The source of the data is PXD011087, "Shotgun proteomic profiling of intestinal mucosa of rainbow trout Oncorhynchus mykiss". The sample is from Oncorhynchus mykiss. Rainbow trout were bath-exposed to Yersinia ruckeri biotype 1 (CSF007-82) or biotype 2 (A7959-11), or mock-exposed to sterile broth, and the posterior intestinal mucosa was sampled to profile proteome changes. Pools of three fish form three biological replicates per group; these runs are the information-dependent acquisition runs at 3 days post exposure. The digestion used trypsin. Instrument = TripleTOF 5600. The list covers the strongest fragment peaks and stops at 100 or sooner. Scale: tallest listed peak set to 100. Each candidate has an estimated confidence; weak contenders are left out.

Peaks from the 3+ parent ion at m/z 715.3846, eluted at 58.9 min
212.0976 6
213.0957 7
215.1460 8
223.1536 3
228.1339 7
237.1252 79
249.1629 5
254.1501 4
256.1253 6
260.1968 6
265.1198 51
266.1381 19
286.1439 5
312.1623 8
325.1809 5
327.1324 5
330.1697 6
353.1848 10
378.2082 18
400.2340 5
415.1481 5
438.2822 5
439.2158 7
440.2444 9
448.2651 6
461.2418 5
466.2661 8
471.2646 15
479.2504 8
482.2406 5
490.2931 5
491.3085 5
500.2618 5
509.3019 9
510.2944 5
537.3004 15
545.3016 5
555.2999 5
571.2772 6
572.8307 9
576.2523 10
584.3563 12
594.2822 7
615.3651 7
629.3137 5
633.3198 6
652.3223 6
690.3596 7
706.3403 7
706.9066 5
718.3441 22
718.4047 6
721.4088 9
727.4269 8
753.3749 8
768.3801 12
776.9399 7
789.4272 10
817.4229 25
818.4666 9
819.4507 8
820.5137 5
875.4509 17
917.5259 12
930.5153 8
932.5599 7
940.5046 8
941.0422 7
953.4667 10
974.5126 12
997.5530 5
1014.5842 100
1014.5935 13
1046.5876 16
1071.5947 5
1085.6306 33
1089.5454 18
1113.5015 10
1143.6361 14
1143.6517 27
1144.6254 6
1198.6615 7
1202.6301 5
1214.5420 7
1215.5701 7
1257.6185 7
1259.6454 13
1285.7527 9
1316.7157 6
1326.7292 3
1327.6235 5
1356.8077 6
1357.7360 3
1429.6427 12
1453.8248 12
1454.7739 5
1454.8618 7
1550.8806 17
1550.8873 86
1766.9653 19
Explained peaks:
237.1252	a(2)
265.1198	b(2)
330.1697	int. ITD
353.1848	int. PPAS
378.2082	b(3)
400.2340	y(3)
461.2418	b(4)-H2O
466.2661	int. PPASL
471.2646	y(4)
479.2504	b(4)
584.3563	y(5)
594.2822	b(5)
615.3651	int. PPVHLA
718.4047	y(14)-H2O++
721.4088	y(6)
727.4269	y(14)++
875.4509	y(17)-NH3++
917.5259	y(8)
940.5046	y(18)++
997.5530	y(9)-NH3
1014.5842	y(9)
1085.6306	y(10)
1285.7527	y(12)
1356.8077	y(13)
1453.8248	y(14)
1550.8806	y(15)
1766.9653	y(17)
Suggested sequence: TYITDPPASLAPPVHLAPQR (confident, 99%)
Chemical formula: C98H154N26O28 | Calculated mass: 2143.1426 Da | Precursor mass error: -4.9 ppm | Backbone bonds with an ion: 14 of 19 | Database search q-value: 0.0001 | Protein's organism: Oncorhynchus mykiss | Precursor neutral mass: 2143.132 Da | Residues the ladder does not order: T1-Y2, S9-L10, P13-V14, P18-R20